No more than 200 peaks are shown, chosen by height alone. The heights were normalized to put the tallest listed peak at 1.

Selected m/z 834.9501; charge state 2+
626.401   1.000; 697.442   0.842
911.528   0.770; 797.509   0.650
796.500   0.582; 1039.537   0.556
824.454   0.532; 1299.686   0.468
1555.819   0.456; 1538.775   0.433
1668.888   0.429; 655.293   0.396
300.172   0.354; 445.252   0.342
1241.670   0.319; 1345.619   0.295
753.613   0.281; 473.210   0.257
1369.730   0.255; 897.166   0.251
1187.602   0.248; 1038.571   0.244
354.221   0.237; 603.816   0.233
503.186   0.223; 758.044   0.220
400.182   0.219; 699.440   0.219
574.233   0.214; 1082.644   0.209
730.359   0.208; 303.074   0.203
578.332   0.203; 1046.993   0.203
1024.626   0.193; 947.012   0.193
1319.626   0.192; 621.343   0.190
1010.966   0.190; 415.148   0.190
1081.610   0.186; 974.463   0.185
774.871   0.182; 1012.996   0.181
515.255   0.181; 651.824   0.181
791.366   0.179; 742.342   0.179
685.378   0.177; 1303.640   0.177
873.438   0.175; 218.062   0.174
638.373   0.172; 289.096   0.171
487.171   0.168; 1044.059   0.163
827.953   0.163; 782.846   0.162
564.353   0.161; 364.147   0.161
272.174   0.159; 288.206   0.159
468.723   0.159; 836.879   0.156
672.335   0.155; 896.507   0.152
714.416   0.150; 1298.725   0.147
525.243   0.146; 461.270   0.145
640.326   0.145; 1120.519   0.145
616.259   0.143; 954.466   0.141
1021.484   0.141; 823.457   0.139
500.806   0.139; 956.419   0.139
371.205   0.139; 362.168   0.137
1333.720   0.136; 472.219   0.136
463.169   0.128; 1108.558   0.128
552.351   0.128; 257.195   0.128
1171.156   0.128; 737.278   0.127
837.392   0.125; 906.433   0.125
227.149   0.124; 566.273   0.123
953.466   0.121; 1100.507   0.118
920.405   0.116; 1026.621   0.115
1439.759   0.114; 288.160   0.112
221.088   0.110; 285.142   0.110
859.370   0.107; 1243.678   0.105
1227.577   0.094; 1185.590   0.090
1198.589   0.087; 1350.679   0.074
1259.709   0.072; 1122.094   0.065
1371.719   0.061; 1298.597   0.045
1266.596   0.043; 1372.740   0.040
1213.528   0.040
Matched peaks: 288.206 -> y2, 626.401 -> y6, 697.442 -> y7, 796.500 -> y8, 911.528 -> y9, 1024.626 -> y10, 1241.670 -> y12, 621.343 -> y12++, 1369.730 -> y14, 685.378 -> y14++, 1555.819 -> y15, 300.172 -> b2, 371.205 -> b3, 1100.507 -> b11, 552.351 -> y5-NH3, 1538.775 -> y15-NH3, 954.466 -> b9-H2O, 272.174 -> a2, 1668.888 -> parent, 289.096 -> AGC[Carbamidomethyl] internal
Match: LWAGC[Carbamidomethyl]GLDVAGPLALR (confidence 0.99)
Elemental formula: C75H121N21O20S; Calculated mass: 1667.8817 Da; Error: +2.3 ppm; Share of listed intensity explained: 30%; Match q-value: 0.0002; Source protein: Protein-glucosylgalactosylhydroxylysine glucosidase (Pgghg, Q8BP56); Residues: 237-252

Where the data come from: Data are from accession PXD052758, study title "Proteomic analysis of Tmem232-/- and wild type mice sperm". Sampled organism(s): Mus musculus. Sample details: material: sperm from caudal epididymis; time: 8 weeks old; multiplexed genotypes: Tmem232 knockout and wild type. The proteins underwent trypsin digestion. Spectra were acquired on timsTOF Pro. Where isotope peaks gave a fragment's charge, it was converted to its singly charged m/z.